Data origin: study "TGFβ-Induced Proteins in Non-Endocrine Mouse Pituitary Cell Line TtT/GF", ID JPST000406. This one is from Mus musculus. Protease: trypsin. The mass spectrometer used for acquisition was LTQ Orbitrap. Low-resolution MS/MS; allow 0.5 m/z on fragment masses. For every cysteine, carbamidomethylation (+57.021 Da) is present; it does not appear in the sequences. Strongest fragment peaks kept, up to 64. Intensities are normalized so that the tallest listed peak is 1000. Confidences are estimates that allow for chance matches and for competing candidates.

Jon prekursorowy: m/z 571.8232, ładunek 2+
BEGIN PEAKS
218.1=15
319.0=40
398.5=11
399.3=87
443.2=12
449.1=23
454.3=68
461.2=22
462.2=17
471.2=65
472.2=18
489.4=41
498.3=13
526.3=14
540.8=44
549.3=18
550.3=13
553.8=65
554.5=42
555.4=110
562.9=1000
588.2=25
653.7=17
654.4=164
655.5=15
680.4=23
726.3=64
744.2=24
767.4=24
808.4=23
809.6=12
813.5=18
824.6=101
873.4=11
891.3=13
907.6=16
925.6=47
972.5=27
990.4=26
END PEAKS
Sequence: CGTGIVGVFVK[Label:13C(6)]
Match probability: 0.99
Alternatives: none in contention
PTMs: a heavy SILAC label on K11 | Chemical formula: C45[13C]6H85N13O14S | Precursor error: +5.0 ppm | Matched intensity: 82% | Bonds covered: 7 of 10 | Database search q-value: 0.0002 | Protein match: PDZ and LIM domain protein 1 (Pdlim1, O70400) | Protein positions: 261-271 | Taxon: Mus musculus | Measured neutral mass: 1141.632 Da
Matched peaks:
mz,ion
562.9,parent-H2O²⁺
654.4,y6
555.4,y5
824.6,y8
399.3,y3
454.3,y9-H2O²⁺
471.2,b5-H2O
726.3,b8-H2O
925.6,y9
489.4,b5
319.0,b3
972.5,b10-H2O
990.4,b10
588.2,b6
767.4,y7
744.2,b8
461.2,a5
472.2,b5-H2O 13C
655.5,y6 13C